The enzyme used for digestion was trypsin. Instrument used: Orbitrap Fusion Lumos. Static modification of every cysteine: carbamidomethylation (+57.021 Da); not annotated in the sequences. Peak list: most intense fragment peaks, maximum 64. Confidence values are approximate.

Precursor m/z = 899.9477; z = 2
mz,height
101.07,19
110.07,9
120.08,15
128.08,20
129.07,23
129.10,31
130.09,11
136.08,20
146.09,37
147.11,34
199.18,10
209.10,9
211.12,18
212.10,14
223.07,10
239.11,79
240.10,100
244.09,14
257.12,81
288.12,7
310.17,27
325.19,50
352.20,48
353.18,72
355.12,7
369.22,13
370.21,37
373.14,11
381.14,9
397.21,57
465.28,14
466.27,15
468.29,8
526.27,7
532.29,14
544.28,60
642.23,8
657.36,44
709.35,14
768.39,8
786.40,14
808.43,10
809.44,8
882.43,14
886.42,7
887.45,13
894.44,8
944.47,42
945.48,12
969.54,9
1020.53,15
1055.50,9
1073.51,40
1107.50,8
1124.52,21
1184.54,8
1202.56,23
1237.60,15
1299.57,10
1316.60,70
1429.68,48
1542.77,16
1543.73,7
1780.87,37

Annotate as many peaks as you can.
147.11 = y1, 310.17 = y2, 397.21 = y3, 544.28 = y4, 657.36 = y5, 786.40 = y6, 887.45 = y7, 944.47 = y8, 1073.51 = y9, 1202.56 = y10, 1316.60 = y11, 1429.68 = y12, 1542.77 = y13, 257.12 = b2, 370.21 = b3, 129.10 = y1-18, 130.09 = y1-17, 526.27 = y4-18, 768.39 = y6-18, 1055.50 = y9-18, 1184.54 = y10-18, 1299.57 = y11-17, 239.11 = b2-18, 240.10 = b2-17, 352.20 = b3-18, 353.18 = b3-17, 465.28 = b4-18, 466.27 = b4-17, 709.35 = b6-17, 894.44 = b8-18, 1124.52 = b10-18, 1237.60 = b11-18, 101.07 = a1, 244.09 = int NE, 288.12 = int EGT, 355.12 = int NEE-18, 373.14 = int NEE, 120.08 = F immonium, 136.08 = Y immonium

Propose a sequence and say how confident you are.
QQIINEEGTELFSYK
Conf.: very strong, 99%
Not ruled out: none